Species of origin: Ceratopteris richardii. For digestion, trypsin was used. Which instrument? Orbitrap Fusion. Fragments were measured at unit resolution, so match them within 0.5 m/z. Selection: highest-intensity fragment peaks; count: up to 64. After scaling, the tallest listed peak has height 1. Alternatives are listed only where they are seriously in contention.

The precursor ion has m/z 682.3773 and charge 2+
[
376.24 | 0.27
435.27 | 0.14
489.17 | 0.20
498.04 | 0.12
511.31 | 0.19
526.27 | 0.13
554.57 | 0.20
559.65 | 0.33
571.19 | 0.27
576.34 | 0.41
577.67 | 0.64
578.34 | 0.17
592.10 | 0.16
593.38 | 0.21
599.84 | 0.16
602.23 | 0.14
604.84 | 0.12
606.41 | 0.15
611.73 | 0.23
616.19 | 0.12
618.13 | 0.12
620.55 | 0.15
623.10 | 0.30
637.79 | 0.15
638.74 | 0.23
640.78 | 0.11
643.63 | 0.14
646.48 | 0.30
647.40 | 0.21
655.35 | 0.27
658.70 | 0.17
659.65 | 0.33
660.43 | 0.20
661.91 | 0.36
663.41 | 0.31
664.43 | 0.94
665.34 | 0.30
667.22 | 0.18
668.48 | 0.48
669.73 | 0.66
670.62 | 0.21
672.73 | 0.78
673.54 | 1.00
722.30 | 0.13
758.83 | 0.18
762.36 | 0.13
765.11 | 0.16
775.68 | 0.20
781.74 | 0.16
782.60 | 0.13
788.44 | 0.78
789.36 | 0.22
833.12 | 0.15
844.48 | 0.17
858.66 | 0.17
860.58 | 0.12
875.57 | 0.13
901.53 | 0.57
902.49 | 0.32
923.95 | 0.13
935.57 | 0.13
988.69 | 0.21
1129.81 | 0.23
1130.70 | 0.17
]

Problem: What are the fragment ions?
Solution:
  376.24 y(4)
  435.27 a(4)
  576.34 b(5)
  762.36 b(7)
  788.44 y(8)
  789.36 y(8) iso1
  875.57 b(8)
  901.53 y(9)
  902.49 y(9) iso1
  988.69 b(9)
  1129.81 y(11)

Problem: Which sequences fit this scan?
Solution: FSDLLDALIAASK - near certain

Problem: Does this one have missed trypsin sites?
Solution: Count: 0.

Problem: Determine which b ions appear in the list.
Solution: b5, b7, b8 and b9.

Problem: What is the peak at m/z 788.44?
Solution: The m/z 788.44 peak is y(8), meaning the last 8 residues (DALIAASK), charge 1+.

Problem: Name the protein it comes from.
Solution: Cullin-associated NEDD8-dissociated protein 1 (KP509_05G074400, A0A8T2URV8), residues 765 to 777.